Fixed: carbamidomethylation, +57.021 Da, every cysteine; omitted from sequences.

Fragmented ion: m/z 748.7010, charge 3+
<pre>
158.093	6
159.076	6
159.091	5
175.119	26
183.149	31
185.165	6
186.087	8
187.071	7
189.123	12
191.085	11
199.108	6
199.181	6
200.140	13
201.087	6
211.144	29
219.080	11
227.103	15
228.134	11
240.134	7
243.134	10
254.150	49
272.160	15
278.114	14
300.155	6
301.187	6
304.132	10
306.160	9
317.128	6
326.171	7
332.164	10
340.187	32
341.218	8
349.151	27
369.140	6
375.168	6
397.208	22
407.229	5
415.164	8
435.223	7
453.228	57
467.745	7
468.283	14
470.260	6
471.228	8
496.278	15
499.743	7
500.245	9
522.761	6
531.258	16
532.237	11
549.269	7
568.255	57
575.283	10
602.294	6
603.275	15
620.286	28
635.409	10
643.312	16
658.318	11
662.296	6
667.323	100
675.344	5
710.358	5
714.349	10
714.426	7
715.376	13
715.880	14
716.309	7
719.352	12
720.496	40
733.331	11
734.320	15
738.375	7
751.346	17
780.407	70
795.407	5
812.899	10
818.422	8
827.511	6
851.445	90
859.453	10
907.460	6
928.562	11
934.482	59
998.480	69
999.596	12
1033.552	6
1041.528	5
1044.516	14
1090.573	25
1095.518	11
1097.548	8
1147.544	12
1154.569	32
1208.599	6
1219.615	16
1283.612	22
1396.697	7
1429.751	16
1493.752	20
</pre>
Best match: ASIYNAMPLEGVM(+15.99)ALVDFMR
Est. probability: 99%
Modifications: oxidation on M13
Formula: C99H158N24O29S3
Theoretical neutral mass: 2243.0789 Da
Precursor error: +1.0 ppm
Explained intensity: 74%
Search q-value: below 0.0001
From protein: Phosphoserine aminotransferase (serC, Q0KDI3)
Position in protein: 372-391
Taxon: Cupriavidus necator
Neutral mass: 2243.081 Da
Residues whose order the peaks leave open: A1-S2
Annotated peaks:
175.119,y1+ +R
306.160,y2+ +M
453.228,y3+ +F
568.255,y4+ +D
667.323,y5+ +V
780.407,y6+ +L
851.445,y7+ +A
998.480,y8+ +M(+15.99)
499.743,y8++
1097.548,y9+ +V
1154.569,y10+ +G
1283.612,y11+ +E
1396.697,y12+ +L
1493.752,y13+ +P
812.899,y14++ +M
658.318,y17+++ +YNA
159.076,b2+ +AS
272.160,b3+ +I
435.223,b4+ +Y
549.269,b5+ +N
751.346,b7+ +AM
1147.544,b11+
158.093,y1-NH3+
934.482,y8-CH4SO+
467.745,y8-CH4SO++
1033.552,y9-CH4SO+
1090.573,y10-CH4SO+
1219.615,y11-CH4SO+
1429.751,y13-CH4SO+
738.375,y13-H2O++
254.150,b3-H2O+
531.258,b5-H2O+
532.237,b5-NH3+
602.294,b6-H2O+
603.275,b6-NH3+
733.331,b7-H2O+
734.320,b7-NH3+
407.229,a4+
183.149,internal-PL-CO
186.087,internal-NA
187.071,internal-EG
191.085,internal-M(+15.99)A-CO
211.144,internal-PL
219.080,internal-M(+15.99)A
243.134,internal-LE
278.114,internal-YN
300.155,internal-LEG
304.132,internal-GVM(+15.99)
317.128,internal-NAM
332.164,internal-M(+15.99)AL
340.187,internal-PLE
349.151,internal-YNA
375.168,internal-GVM(+15.99)A
397.208,internal-PLEG
471.228,internal-MPLE
496.278,internal-PLEGV
643.312,internal-PLEGVM(+15.99)
Probable second peptide in the scan: LINELASSGVAVLM(+15.99)ISSELPEVVGLCDR (4+, m/z 747.64): b3+ 341.218, b4+ 470.260, y5+ 620.286, y6+ 719.352, y7+ 818.422, y9+ 1044.516

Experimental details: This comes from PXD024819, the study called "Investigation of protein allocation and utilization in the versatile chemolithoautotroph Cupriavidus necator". Sample from Cupriavidus necator H16. Conditions of this sample: strain: H16 (DSM 428); genome: GCA_000009285.2; material: whole cells; setting: chemostat steady state; medium: minimal medium, ammonium limitation (fructose carbon source); dilution rate: 0.25 per hour. The digestion used trypsin. The instrument was Q Exactive HF, and the fragmentation method was HCD.